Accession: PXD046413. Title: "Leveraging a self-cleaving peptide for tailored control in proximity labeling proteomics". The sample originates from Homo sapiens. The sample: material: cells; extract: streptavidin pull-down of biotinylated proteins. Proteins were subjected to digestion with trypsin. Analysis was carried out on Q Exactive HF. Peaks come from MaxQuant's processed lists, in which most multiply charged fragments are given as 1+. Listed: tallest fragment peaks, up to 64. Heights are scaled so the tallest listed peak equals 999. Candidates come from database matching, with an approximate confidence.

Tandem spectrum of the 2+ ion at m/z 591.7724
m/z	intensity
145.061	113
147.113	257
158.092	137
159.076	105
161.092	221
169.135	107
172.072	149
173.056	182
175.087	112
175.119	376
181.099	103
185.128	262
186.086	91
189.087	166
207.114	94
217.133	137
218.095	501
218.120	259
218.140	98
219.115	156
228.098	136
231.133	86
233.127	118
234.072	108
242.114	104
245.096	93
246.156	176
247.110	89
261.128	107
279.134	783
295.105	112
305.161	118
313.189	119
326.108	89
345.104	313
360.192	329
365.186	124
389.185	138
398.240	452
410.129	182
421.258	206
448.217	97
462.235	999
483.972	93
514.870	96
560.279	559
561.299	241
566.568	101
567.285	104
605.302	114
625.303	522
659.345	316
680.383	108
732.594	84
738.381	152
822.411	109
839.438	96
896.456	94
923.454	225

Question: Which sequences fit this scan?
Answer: DGNGTIYPM[+15.9949]AK - 90%

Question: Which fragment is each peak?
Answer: a2 (145.061), y1 (147.113), b2 (173.056), b4-H2O (326.108), y3 (365.186), y4-CH4SO (398.240), y4 (462.235), y5 (625.303), y6 (738.381), y7-NH3 (822.411), y7 (839.438), y8 (896.456)

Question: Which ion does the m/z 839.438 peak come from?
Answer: m/z 839.438 is labelled y7, which refers to the last 7 residues (TIYPMAK), charge 1+.